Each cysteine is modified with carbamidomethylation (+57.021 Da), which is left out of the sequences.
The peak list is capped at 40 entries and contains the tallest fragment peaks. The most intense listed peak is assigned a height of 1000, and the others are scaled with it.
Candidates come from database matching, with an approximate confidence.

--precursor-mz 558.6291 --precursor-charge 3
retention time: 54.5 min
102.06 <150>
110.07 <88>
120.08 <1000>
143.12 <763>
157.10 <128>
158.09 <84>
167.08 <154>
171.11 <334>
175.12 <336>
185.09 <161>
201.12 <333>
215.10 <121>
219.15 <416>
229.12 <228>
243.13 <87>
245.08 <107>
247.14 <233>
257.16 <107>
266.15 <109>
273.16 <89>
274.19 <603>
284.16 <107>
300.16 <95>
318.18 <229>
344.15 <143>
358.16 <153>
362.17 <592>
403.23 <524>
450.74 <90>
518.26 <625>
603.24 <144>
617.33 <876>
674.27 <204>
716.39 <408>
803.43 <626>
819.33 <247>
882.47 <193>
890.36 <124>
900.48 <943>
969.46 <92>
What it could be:
#1 AVFVDLEPSVVDEVR	0.99
Modifications: none | Chemical formula: C75H120N18O25 | Monoisotopic mass: 1672.8672 Da | Backbone bonds with an ion: 10 of 14 | Measured neutral mass: 1672.865 Da | Order not fixed by the main ion series: A1-V2, V4-E7
Assigned peaks: y1 (175.12) | y2 (274.19) | y3 (403.23) | y4 (518.26) | y5 (617.33) | y6 (716.39) | y7 (803.43) | y8 (900.48) | y8++ (450.74) | b2 (171.11) | b3 (318.18) | y1-NH3 (158.09) | y2-NH3 (257.16) | y8-H2O (882.47) | a2 (143.12) | int. PS-CO (157.10) | int. PS-H2O (167.08) | int. PS (185.09) | int. DL-CO (201.12) | int. VD (215.10) | int. VF-CO (219.15) | int. DL (229.12) | int. LE (243.13) | int. DE (245.08) | int. VF (247.14) | int. PSV-H2O (266.15) | int. PSV (284.16) | int. VDE (344.15) | int. DLE (358.16) | int. FVD (362.17) | immonium E (102.06) | immonium F (120.08)

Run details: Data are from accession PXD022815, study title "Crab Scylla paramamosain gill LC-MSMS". Sample: Scylla paramamosain. Protease used: trypsin. The spectra come from Orbitrap Fusion Lumos, and fragmentation was by HCD.